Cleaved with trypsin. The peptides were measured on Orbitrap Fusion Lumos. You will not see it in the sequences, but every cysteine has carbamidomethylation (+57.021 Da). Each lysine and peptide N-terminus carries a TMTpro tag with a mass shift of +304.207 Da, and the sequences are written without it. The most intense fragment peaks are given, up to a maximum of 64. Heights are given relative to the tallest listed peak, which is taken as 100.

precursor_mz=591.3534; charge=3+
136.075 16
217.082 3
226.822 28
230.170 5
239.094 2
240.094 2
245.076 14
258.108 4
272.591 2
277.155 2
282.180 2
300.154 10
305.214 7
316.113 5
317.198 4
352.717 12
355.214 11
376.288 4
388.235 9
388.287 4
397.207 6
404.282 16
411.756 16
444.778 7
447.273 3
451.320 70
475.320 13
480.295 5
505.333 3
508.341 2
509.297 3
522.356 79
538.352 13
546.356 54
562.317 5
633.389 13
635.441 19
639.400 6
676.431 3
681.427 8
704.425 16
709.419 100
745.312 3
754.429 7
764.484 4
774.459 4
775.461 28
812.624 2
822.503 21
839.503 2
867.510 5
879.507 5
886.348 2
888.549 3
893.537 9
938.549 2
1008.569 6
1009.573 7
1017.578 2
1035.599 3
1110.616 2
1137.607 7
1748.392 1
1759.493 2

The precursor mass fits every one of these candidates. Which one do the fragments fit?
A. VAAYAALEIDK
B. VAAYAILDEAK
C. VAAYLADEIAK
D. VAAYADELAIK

Option: C; peptide: VAAYLADEIAK. b and y ions matched to peaks: 5 for A, 8 for B, 13 for C and 7 for D.

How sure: confident, 99%
Ion assignments: 451.320 -> y1+, 522.356 -> y2+, 635.441 -> y3+, 764.484 -> y4+, 879.507 -> y5+, 404.282 -> b1+, 475.320 -> b2+, 546.356 -> b3+, 709.419 -> b4+, 822.503 -> b5+, 893.537 -> b6+, 1008.569 -> b7+, 1137.607 -> b8+, 505.333 -> y2-NH3+, 376.288 -> a1+, 681.427 -> a4+, 217.082 -> int DE-CO, 245.076 -> int DE, 277.155 -> int YL, 300.154 -> int LAD, 316.113 -> int ADE, 136.075 -> imm(Y), 305.214 -> whole tag, 1009.573 -> b7+ iso1